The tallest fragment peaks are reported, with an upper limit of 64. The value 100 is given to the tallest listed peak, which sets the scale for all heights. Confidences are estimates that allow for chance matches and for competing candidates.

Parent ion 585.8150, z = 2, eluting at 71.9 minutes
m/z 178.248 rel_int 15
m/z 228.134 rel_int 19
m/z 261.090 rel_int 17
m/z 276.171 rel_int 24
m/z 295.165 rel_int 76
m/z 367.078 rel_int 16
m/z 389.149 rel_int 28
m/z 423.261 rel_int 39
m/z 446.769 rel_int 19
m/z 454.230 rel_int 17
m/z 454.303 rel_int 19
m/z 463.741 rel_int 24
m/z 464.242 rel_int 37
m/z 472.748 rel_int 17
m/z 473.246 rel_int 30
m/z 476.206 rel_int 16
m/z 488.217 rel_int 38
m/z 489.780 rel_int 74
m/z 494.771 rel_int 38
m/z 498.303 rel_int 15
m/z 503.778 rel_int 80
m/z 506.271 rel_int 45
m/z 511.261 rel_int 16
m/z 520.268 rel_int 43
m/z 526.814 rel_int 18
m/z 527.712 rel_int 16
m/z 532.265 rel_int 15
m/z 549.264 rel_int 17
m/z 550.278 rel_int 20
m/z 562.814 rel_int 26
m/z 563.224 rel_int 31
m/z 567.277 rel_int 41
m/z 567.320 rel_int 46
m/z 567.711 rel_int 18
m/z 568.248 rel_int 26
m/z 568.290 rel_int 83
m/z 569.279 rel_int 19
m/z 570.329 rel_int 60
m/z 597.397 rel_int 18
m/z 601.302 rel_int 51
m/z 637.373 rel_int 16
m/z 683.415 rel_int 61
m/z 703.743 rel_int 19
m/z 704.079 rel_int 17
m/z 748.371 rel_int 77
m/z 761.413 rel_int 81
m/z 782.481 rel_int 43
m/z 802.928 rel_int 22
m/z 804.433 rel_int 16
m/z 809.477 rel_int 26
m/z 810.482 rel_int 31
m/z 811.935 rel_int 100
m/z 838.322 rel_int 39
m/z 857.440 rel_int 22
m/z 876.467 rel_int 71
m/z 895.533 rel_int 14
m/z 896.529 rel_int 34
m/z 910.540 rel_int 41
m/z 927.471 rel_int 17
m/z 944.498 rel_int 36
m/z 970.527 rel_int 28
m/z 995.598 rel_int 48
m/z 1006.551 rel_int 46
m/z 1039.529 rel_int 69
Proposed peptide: MEQVIFKYL
ID confidence: high
Modified residues: none; Theoretical neutral mass: 1169.6155 Da; Error: -0.0 ppm; Matched intensity: 33%; Species: Homo sapiens; Observed mass: 1169.615 Da; Order taken from the database: M1-E2
Peaks accounted for:
mz,ion
261.090,b2+
295.165,y2+
389.149,b3+
423.261,y3+
488.217,b4+
511.261,b8-H2O++
520.268,b8++
570.329,y4+
601.302,b5+
683.415,y5+
748.371,b6+
782.481,y6+
876.467,b7+
910.540,y7+
1039.529,b8+

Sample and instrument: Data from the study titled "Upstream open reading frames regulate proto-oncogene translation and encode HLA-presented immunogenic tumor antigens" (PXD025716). Source organism: Homo sapiens. Sample conditions: material: CD34-enriched hematopoietic progenitor cells from mobilized blood; clinical group: benign (no hematological malignancy); extract: HLA class I peptides (W6/32 immunoaffinity); method: nano-LC-MS/MS, Orbitrap Fusion Lumos, CID, positive. Which protease was used? None; the peptides were measured undigested. Peptides were fragmented with CID.